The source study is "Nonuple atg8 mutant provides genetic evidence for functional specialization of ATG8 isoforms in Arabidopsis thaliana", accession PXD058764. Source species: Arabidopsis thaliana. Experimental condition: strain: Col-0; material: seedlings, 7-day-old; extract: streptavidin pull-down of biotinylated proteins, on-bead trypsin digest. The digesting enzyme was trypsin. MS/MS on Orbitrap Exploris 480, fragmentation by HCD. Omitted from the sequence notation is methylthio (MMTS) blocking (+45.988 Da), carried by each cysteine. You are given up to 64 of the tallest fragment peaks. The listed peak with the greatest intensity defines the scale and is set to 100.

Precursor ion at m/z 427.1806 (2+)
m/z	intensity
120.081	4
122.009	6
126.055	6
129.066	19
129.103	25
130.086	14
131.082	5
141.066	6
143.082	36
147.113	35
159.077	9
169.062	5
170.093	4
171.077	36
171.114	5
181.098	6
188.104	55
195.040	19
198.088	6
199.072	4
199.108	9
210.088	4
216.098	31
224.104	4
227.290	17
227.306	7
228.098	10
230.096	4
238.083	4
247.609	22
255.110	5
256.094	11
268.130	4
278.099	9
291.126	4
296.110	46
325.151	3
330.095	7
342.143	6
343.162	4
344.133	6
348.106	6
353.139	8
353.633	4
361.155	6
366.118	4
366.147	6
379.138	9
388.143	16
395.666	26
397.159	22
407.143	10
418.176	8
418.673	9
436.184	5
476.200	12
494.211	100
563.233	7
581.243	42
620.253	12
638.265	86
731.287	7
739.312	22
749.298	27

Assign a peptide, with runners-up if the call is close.
NTGSPTCK
Assignment confidence: 0.99

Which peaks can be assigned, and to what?
y4 at 494.211, y6 at 638.265, a2 at 188.104, y2 at 296.110, y5 at 581.243, y1 at 147.113, b2 at 216.098, y1-H2O at 129.103, y4++ at 247.609, y3 at 397.159, y7 at 739.312, y1-NH3 at 130.086, y4-H2O at 476.200, y6-H2O at 620.253, b3-NH3 at 256.094, precursor-NH3++ at 418.673, int TG at 159.077, y2-H2O at 278.099, int PT at 199.108, precursor-H2O++ at 418.176, int PTC-H2O at 330.095, y5-H2O at 563.233, int PT-H2O at 181.098, int TG-H2O at 141.066, y7-H2O++ at 361.155, int PTC at 348.106, b4-H2O at 342.143, b2-H2O at 198.088, int PT-CO at 171.114, b3-H2O at 255.110, int TG-CO at 131.082, y5++ at 291.126, b2-NH3 at 199.072, int TGSP at 343.162

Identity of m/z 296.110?
You are looking at y2 at m/z 296.110, which corresponds to the last 2 residues (CK), charge 1+.